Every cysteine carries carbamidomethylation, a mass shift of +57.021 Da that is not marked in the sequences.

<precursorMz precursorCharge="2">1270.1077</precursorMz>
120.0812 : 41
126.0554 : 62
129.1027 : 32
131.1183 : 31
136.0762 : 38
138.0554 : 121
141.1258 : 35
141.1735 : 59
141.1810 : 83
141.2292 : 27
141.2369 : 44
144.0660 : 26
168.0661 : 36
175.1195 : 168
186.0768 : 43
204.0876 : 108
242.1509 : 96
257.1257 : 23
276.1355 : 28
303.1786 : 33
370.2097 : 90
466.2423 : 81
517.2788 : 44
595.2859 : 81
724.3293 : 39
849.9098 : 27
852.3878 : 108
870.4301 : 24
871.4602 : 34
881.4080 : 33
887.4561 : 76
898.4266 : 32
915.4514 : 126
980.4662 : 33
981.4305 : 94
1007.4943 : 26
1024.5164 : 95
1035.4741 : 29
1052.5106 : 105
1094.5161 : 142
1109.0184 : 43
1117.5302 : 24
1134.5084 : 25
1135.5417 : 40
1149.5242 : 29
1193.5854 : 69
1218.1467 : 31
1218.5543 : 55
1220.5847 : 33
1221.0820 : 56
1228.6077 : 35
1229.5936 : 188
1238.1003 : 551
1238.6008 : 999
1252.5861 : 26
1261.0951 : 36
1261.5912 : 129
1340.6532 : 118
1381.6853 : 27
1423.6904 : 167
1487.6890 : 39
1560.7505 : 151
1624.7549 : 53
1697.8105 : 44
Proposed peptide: LQQFFNHHM(ox)FVLEQEEYQR
Confidence: 0.99
Monoisotopic mass: 2538.1750 Da
Share of listed intensity explained: 74%
Bond coverage: 16 of 18
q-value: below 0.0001
Order not shown by the fragments: L1-Q2, F5-N6
Annotation:
120.0812 : 41 "immonium F"
126.0554 : 62 "n/a"
129.1027 : 32 "n/a"
131.1183 : 31 "n/a"
136.0762 : 38 "immonium Y"
138.0554 : 121 "n/a"
141.1258 : 35 "n/a"
141.1735 : 59 "n/a"
141.1810 : 83 "n/a"
141.2292 : 27 "n/a"
141.2369 : 44 "n/a"
144.0660 : 26 "n/a"
168.0661 : 36 "n/a"
175.1195 : 168 "y1"
186.0768 : 43 "n/a"
204.0876 : 108 "n/a"
242.1509 : 96 "b2"
257.1257 : 23 "n/a"
276.1355 : 28 "n/a"
303.1786 : 33 "y2"
370.2097 : 90 "b3"
466.2423 : 81 "y3"
517.2788 : 44 "b4"
595.2859 : 81 "y4"
724.3293 : 39 "y5"
849.9098 : 27 "n/a"
852.3878 : 108 "y6"
870.4301 : 24 "n/a"
871.4602 : 34 "n/a"
881.4080 : 33 "y13(2+)"
887.4561 : 76 "a7"
898.4266 : 32 "b7-17"
915.4514 : 126 "b7"
980.4662 : 33 "n/a"
981.4305 : 94 "y7"
1007.4943 : 26 "n/a"
1024.5164 : 95 "a8"
1035.4741 : 29 "b8-17"
1052.5106 : 105 "b8"
1094.5161 : 142 "y8"
1109.0184 : 43 "n/a"
1117.5302 : 24 "y17-64(2+)"
1134.5084 : 25 "n/a"
1135.5417 : 40 "b9-64"
1149.5242 : 29 "y17(2+)"
1193.5854 : 69 "y9"
1218.1467 : 31 "n/a"
1218.5543 : 55 "n/a"
1220.5847 : 33 "n/a"
1221.0820 : 56 "n/a"
1228.6077 : 35 "n/a"
1229.5936 : 188 "n/a"
1238.1003 : 551 "precursor-64(2+)"
1238.6008 : 999 "precursor-64(2+)+i"
1252.5861 : 26 "n/a"
1261.0951 : 36 "precursor-18(2+)"
1261.5912 : 129 "precursor-17(2+)"
1340.6532 : 118 "y10"
1381.6853 : 27 "b11-64"
1423.6904 : 167 "y11-64"
1487.6890 : 39 "y11"
1560.7505 : 151 "y12-64"
1624.7549 : 53 "y12"
1697.8105 : 44 "y13-64"

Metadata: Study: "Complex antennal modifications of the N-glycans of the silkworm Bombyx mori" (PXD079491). Biological source: Bombyx mori. Sample conditions: extract: HILIC glycopeptide enrichment, trypsin in-solution digest. The protease here was trypsin. Instrument: Q Exactive HF (fragmentation by HCD).